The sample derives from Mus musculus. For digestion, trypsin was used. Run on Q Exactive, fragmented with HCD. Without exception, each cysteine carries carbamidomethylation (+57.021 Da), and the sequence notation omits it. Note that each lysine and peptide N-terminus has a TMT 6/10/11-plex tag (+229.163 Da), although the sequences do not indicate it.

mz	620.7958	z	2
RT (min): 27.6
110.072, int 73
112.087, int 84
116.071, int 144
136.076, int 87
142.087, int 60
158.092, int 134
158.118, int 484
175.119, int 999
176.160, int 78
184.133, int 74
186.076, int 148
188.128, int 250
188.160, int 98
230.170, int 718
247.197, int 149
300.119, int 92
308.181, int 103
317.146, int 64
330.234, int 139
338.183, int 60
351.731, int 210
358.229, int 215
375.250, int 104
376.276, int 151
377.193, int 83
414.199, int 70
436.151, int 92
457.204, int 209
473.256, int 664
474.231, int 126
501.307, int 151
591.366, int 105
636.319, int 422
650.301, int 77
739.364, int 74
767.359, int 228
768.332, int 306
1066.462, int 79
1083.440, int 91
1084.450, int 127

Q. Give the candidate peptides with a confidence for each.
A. QDYMPSDR
Estimated confidence: 98%

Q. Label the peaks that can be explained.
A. y1 = 175.119 | whole tag = 230.170 | b2 = 473.256 | b3 = 636.319 | y6 = 768.332 | b4 = 767.359 | b1 = 358.229 | y4-NH3 = 457.204 | a1 = 330.234 | y1-NH3 = 158.092 | y4 = 474.231 | internal-PSD = 300.119 | immonium Y = 136.076 | immonium R-NH3 = 112.087 | b7 = 1066.462 | a4 = 739.364